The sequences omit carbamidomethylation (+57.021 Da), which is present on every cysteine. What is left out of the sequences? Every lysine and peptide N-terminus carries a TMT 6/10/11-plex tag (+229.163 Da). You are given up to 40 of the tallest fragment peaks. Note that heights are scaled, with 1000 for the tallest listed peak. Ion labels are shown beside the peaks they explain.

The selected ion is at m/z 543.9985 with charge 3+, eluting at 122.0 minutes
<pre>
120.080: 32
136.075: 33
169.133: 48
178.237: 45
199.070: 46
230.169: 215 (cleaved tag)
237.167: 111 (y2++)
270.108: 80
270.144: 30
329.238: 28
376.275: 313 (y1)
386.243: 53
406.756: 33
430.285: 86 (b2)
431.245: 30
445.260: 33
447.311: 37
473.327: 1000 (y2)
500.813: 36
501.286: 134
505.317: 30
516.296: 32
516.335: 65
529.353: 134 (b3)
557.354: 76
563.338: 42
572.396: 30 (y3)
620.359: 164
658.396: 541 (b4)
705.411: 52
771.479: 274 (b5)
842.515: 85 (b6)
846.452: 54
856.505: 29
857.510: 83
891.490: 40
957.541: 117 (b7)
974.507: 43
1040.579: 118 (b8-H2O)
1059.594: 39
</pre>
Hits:
1. SLVEIADTVPK, secure
PTMs: only the fixed ones; Calculated monoisotopic mass: 1628.9755 Da; Mass error: -1.1 ppm; Matched intensity: 68%; Bonds covered: 9 of 10; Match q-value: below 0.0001; Protein match: Importin N-terminal domain-containing protein (IPO5, A0ABI7YHW3); Organism: Felis catus

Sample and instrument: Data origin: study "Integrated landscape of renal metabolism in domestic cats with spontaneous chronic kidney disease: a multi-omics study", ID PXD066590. The biological source of the sample is Felis catus. The sample: material: kidney cortex. The protease used was trypsin. The measurements were made on Orbitrap Fusion Lumos.